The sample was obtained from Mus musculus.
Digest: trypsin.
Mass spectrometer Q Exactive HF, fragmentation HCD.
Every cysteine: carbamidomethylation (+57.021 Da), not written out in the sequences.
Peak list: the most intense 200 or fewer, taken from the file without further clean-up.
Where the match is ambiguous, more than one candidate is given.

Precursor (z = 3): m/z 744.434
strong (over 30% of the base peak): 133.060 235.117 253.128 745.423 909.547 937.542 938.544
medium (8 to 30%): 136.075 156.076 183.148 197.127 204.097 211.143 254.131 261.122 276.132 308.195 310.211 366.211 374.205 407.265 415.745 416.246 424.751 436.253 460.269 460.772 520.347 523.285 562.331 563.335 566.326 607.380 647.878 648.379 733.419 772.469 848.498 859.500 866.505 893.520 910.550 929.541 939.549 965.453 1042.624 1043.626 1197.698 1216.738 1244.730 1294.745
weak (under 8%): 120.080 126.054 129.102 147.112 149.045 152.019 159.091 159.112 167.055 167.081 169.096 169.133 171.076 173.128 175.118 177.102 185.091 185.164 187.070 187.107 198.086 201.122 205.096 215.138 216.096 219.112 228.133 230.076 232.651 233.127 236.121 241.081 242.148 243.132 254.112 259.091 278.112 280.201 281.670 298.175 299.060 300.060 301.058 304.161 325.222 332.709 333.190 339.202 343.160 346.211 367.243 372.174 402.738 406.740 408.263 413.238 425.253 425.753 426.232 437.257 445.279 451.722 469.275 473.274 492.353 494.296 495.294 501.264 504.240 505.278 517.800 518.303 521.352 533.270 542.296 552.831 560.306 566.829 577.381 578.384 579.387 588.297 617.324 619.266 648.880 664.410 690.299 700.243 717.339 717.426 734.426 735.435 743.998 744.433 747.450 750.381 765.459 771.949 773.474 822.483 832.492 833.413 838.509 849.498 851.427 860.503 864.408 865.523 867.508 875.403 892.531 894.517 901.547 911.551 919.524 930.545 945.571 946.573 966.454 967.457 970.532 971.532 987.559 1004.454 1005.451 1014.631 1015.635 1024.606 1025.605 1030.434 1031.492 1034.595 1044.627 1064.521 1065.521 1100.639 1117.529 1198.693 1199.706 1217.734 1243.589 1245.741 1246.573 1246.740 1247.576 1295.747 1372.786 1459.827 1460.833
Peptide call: RPIPISTTAPPIQSPLPVIPH
How sure: 99%
Monoisotopic mass: 2230.2838 Da
Matched intensity: 61%
Source protein: LIM domain-binding protein 3 (Ldb3, Q9JKS4)
Location: 85-105
Species: Mus musculus
Peptide ends: one end was not made by the enzyme
Residues whose order the peaks leave open: R1-I3, P15-L16, P17-V18
Annotated peaks:
  156.076 y1+
  253.128 y2+
  366.211 y3+
  562.331 y5+
  281.670 y5++
  772.469 y7+
  859.500 y8+
  987.559 y9+
  1100.639 y10+
  1197.698 y11+
  1294.745 y12+
  647.878 y12++
  367.243 b3+
  232.651 b4++
  577.381 b5+
  664.410 b6+
  332.709 b6++
  765.459 b7+
  866.505 b8+
  937.542 b9+
  469.275 b9++
  1034.595 b10+
  517.800 b10++
  566.326 b11++
  1244.730 b12+
  1372.786 b13+
  1459.827 b14+
  235.117 y2-H2O+
  970.532 y9-NH3+
  175.118 b3-H2O++
  747.450 b7-H2O+
  848.498 b8-H2O+
  424.751 b8-H2O++
  919.524 b9-H2O+
  460.269 b9-H2O++
  838.509 a8+
  909.547 a9+
  1216.738 a12+
  744.433 precursor+++
  167.081 internal SP-H2O
  169.096 internal AP
  169.133 internal PV-CO
  173.128 internal IS-CO
  183.148 internal PI-CO
  185.091 internal SP
  197.127 internal PV
  198.086 internal QS-H2O
  201.122 internal IS
  211.143 internal PI
  216.096 internal QS
  242.148 internal IQ
  298.175 internal PIS
  308.195 internal PIP
  310.211 internal LPV
  339.202 internal PIQ
  407.265 internal PLPV
  426.232 internal PIQS
  436.253 internal PPIQ
  520.347 internal PLPVI
  523.285 internal PPIQS
  236.121 y2-H2O+ M+1
  254.131 y2+ M+1
  425.253 b8-H2O++ M+1
  425.753 b8-H2O++ M+2
  437.257 internal PPIQ M+1
  460.772 b9-H2O++ M+1
  518.303 b10++ M+1
  521.352 internal PLPVI M+1
  563.335 y5+ M+1
  566.829 b11++ M+1
  578.384 b5+ M+1
  579.387 b5+ M+2
  648.379 y12++ M+1
  648.880 y12++ M+2
  773.474 y7+ M+1
  849.498 b8-H2O+ M+1
  860.503 y8+ M+1
  867.508 b8+ M+1
  910.550 a9+ M+1
  911.551 a9+ M+2
  938.544 b9+ M+1
  939.549 b9+ M+2
  971.532 y9-NH3+ M+1
  1198.693 y11+ M+1
  1199.706 y11+ M+2
  1217.734 a12+ M+1
  1245.741 b12+ M+1
  1246.740 b12+ M+2
  1295.747 y12+ M+1
  1460.833 b14+ M+1